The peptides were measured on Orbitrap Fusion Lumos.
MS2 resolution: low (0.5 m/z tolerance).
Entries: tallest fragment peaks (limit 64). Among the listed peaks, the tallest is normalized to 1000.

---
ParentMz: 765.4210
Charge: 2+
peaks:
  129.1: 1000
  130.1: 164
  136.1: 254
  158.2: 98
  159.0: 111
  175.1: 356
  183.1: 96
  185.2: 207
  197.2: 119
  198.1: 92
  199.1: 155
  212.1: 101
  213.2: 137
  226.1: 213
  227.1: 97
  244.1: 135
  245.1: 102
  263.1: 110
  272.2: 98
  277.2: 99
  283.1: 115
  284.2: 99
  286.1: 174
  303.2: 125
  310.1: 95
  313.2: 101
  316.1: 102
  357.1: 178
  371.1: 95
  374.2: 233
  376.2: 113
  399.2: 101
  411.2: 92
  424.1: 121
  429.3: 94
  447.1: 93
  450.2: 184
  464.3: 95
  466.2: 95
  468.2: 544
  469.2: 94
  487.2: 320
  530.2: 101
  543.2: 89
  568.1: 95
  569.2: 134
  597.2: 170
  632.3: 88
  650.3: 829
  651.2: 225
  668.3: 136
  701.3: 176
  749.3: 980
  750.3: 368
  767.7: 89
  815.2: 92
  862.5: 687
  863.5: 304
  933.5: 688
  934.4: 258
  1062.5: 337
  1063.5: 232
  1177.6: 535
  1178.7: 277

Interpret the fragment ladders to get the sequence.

From precursor m/z 765.4210 and charge 2+, the neutral mass comes to 1528.827 Da.

Beginning at water plus a proton (19.018), read the y ions from the C-terminus:
y1 175.1: +156.1 = R
y2 303.2: +128.1 = K/Q
y3 374.2: +71.0 = A
y4 487.2: +113.0 = L/I
y5 650.3: +163.1 = Y
y6 749.3: +99.0 = V
y7 862.5: +113.2 = L/I
y8 933.5: +71.0 = A
y9 1062.5: +129.0 = E
y10 1177.6: +115.1 = D
From: last y ion; to: whole peptide (MH+); difference: 352.2 = a gap that this step does not resolve

b ladder, read from the N-terminal end, beginning with a proton (1.007):
b(n) 468.2: +467.2 = a gap that this step does not resolve
b(n) 597.2: +129.0 = E
b(n) 668.3: +71.1 = A

The steps fix [352.2]DEALVYLA(K/Q)R, where a mass stands for residues that they leave open. I and L are not distinguished.

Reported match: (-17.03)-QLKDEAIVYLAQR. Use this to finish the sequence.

(-17.03)-QLK weighs 352.211, for the gap of 352.2.
The peptide's calculated mass is 1528.825 Da.

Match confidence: almost certain
Identified fragments: 749.3 -> y6; 650.3 -> y5; 933.5 -> y8; 862.5 -> y7; 468.2 -> b4; 1177.6 -> y10; 750.3 -> y6 iso1; 175.1 -> y1; 1062.5 -> y9; 487.2 -> y4; 863.5 -> y7 iso1; 1178.7 -> y10 iso1; 934.4 -> y8 iso1; 136.1 -> immonium Y; 374.2 -> y3; 1063.5 -> y9 iso1; 450.2 -> b4-H2O; 357.1 -> y3-NH3; 286.1 -> y2-NH3; 597.2 -> b5; 668.3 -> b6; 569.2 -> a5; 303.2 -> y2; 197.2 -> a2; 632.3 -> y5-H2O